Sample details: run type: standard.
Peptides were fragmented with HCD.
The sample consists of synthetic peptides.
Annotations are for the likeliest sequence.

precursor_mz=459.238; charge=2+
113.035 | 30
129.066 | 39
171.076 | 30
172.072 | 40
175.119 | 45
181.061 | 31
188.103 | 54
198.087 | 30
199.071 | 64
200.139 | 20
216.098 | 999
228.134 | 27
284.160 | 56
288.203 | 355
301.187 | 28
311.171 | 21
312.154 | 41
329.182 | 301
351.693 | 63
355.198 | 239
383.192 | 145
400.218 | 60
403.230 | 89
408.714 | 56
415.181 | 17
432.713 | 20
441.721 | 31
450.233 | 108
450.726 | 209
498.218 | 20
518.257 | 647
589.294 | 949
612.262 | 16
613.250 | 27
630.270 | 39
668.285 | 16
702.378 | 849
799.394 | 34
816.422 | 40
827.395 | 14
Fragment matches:
| m/z | ion |
|---|---|
| 216.098 | b2 |
| 589.294 | y5 |
| 702.378 | y6 |
| 518.257 | y4 |
| 288.203 | y2 |
| 329.182 | b3 |
| 450.726 | p-NH3(2+) |
| 383.192 | b4-NH3 |
| 450.233 | p-H2O(2+) |
| 403.230 | y3 |
| 199.071 | b2-NH3 |
| 351.693 | y6(2+) |
| 400.218 | b4 |
| 408.714 | y7(2+) |
| 188.103 | a2 |
| 175.119 | y1 |
| 312.154 | b3-NH3 |
| 816.422 | y7 |
| 630.270 | b6 |
| 799.394 | y7-NH3 |
| 198.087 | b2-H2O |
| 301.187 | a3 |
| 613.250 | b6-NH3 |
| 228.134 | internal NL |
| 311.171 | b3-H2O |
| 200.139 | internal NL-CO |
| 498.218 | b5-NH3 |
| 415.181 | internal LADD |
| 612.262 | b6-H2O |
Matches: {"TNLADDIR": "99%"}
Modified residues: none | Molecular formula: C37H64N12O15 | Explained intensity: 91% | Bonds covered: 7 of 7 | Observed mass: 916.461 Da